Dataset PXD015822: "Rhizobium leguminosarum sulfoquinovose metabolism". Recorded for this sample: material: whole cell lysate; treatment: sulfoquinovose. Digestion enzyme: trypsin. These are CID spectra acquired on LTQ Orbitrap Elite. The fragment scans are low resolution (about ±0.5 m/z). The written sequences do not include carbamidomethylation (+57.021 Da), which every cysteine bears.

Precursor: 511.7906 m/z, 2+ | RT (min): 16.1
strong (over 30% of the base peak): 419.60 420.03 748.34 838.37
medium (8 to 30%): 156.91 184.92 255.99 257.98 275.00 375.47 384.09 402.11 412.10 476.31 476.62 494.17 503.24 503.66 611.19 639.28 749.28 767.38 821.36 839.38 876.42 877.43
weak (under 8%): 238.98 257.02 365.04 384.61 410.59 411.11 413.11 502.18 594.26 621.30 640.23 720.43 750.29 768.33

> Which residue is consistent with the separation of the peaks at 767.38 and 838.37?
Subtraction gives 70.99, which matches the residue mass of alanine (A) (71.04).

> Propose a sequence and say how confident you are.
AIAQQVHQK
Conf.: 0.99

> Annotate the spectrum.
156.91 a2, 184.92 b2, 238.98 b3-NH3, 255.99 b3 or y4^2+, 257.98 y2-NH3, 275.00 y2, 384.09 b4, 384.61 y6^2+, 412.10 y3, 413.11 y3 M+1, 419.60 y7^2+, 476.31 y8^2+, 494.17 b5-H2O or y4-NH3, 503.66 parent-NH3^2+, 594.26 b6-NH3, 611.19 b6, 621.30 y5-H2O, 639.28 y5, 640.23 y5 M+1, 748.34 b7, 749.28 b7 M+1, 767.38 y6, 768.33 y6 M+1, 821.36 y7-NH3, 838.37 y7, 839.38 y7 M+1, 876.42 b8, 877.43 b8 M+1

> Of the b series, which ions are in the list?
b2, b4, b6, b7 and b8.

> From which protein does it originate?
Glycine dehydrogenase (decarboxylating) (gcvP, B5ZQP8, Rhizobium leguminosarum), residues 362 to 370 (shared; other genes: 1).

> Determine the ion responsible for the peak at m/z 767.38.
m/z 767.38, ion y6, the last 6 residues (QQVHQK), charge 1+.